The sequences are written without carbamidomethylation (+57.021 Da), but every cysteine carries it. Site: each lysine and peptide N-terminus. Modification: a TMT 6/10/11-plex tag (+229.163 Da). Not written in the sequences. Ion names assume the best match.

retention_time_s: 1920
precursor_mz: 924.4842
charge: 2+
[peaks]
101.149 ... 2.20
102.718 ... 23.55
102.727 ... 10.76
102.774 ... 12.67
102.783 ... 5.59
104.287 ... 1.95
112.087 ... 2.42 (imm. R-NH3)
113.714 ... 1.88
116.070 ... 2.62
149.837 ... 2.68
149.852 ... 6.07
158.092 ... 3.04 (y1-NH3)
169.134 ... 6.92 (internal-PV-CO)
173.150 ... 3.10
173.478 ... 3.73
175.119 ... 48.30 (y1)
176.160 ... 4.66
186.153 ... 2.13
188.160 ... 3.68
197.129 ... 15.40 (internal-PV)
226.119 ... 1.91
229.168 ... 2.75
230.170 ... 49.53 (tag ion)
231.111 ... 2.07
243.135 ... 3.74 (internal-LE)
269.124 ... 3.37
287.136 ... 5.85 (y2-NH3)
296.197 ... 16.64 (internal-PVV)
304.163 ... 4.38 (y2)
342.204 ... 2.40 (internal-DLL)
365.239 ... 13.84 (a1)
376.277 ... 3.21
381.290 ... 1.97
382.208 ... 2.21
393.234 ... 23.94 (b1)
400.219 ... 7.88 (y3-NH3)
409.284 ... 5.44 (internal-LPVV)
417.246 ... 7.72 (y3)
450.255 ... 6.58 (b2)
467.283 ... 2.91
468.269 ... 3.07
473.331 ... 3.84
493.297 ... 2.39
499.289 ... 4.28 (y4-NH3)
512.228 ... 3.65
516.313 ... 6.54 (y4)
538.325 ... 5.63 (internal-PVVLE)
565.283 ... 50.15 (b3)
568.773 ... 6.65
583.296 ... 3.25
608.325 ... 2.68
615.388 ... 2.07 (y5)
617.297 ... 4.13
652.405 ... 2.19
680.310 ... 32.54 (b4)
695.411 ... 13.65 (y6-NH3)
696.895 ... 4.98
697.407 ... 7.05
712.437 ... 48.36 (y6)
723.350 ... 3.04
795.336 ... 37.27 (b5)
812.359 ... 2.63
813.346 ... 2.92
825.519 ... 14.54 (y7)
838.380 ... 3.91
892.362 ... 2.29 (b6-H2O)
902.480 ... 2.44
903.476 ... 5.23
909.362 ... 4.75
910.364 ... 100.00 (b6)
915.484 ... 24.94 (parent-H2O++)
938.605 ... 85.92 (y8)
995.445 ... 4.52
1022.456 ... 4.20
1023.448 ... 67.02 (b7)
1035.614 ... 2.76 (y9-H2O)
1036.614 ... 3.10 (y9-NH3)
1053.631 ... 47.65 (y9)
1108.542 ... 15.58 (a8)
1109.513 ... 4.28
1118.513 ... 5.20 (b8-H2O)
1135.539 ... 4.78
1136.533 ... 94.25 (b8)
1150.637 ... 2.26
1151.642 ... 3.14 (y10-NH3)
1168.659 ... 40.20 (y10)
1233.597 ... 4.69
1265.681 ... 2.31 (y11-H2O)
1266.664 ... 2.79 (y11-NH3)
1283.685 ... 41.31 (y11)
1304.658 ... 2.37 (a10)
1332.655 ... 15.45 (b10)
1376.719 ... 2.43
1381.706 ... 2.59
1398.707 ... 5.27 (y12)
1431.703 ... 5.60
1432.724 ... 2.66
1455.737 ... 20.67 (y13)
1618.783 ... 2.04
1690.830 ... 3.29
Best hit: YGDDDDLLPVVLER
ID confidence: almost certain, 99%
Elemental formula: C79[13C]4H131N18[15N]O28; Theoretical neutral mass: 1846.9515 Da; Precursor mass error: +1.2 ppm; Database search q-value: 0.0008; Source protein: Putative aquaporin (CHLRE_12g549300v5, Q5VLJ9); Neutral mass: 1846.954 Da; Residues the ladder does not order: none

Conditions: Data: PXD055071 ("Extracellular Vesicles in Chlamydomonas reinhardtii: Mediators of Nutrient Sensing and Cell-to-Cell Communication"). Species sampled: Chlamydomonas reinhardtii. Experimental condition: material: extracellular vesicles from culture medium. The protein sample was treated with trypsin for digestion. Spectra were recorded on Orbitrap Fusion using HCD fragmentation.